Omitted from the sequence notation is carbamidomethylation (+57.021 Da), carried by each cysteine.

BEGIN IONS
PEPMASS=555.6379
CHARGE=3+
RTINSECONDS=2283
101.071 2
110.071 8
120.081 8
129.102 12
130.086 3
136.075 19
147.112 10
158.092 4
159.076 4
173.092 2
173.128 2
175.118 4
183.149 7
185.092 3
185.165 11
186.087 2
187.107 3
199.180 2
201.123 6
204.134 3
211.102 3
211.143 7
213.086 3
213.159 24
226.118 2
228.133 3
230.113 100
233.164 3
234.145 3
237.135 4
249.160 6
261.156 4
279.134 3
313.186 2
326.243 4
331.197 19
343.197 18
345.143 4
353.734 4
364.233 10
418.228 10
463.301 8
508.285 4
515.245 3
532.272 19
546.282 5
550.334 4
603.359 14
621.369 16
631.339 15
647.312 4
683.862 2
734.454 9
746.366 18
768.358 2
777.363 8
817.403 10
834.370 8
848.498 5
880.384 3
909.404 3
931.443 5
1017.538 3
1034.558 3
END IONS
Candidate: LIHVSALNADVNSPSK
Confidence: 99%
Modifications: none; Formula: C72H121N21O24; Monoisotopic mass: 1663.8893 Da; Cleavages seen: 13 of 15; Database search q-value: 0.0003; Source protein: NADH dehydrogenase [ubiquinone] 1 alpha subcomplex subunit 9, mitochondrial (LOC116308660, A0A6P8JF47); Order not shown by the fragments: L1-H3
Assignments: 110.071 = H immonium, 129.102 = y(1)-H2O, 130.086 = y(1)-NH3, 147.112 = y(1), 199.180 = a(2), 234.145 = y(2), 313.186 = y(3)-H2O, 331.197 = y(3), 364.233 = b(3), 418.228 = y(4), 463.301 = b(4), 515.245 = y(5)-NH3, 532.272 = y(5), 550.334 = b(5), 603.359 = b(6)-H2O, 621.369 = b(6), 631.339 = y(6), 734.454 = b(7), 746.366 = y(7), 817.403 = y(8), 848.498 = b(8), 931.443 = y(9), 1017.538 = b(10)-NH3, 1034.558 = b(10)

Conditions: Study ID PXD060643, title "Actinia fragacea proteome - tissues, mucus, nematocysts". The sample material stems from Actinia fragacea. Recorded for this sample: material: nematocysts; extract: SDT buffer protein extract, trypsin digest. enzyme=trypsin. These spectra were measured on Q Exactive HF.